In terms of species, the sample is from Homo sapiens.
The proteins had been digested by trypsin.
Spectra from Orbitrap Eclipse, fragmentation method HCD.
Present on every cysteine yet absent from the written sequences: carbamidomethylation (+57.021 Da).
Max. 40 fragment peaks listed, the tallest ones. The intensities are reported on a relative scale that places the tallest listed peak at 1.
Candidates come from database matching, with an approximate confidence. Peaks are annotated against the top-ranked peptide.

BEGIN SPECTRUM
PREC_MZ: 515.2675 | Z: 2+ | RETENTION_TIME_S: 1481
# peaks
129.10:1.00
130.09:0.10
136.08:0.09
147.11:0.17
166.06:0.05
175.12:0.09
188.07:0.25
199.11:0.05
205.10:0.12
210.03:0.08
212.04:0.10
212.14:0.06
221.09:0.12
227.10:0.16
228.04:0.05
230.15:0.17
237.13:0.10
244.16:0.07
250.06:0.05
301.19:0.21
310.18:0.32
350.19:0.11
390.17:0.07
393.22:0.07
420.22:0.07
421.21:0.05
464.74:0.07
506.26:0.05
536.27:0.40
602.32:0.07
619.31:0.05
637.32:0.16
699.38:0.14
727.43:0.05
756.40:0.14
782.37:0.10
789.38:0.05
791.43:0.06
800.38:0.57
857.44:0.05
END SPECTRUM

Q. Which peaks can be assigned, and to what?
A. 147.11 is y1 +K, 310.18 is y2 +Y, 536.27 is y4 +PE, 637.32 is y5 +T, 800.38 is y6 +Y, 464.74 is y7²⁺ +K, 230.15 is b2 +TK, 393.22 is b3 +Y, 129.10 is y1-H2O, 130.09 is y1-NH3, 421.21 is y3-H2O, 619.31 is y5-H2O, 782.37 is y6-H2O, 212.14 is b2-H2O, 506.26 is parent-H2O²⁺, 199.11 is int TP, 227.10 is int PE, 390.17 is int PEY, 136.08 is immonium Y

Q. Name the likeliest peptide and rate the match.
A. TKYTPEYK
Confidence: 0.99
Probable second peptide in the scan: SSTGPGEQLR, 2+, precursor 516.26. Ions: 175.12 is y1, 602.32 is y5, 699.38 is y6, 756.40 is y7, 857.44 is y8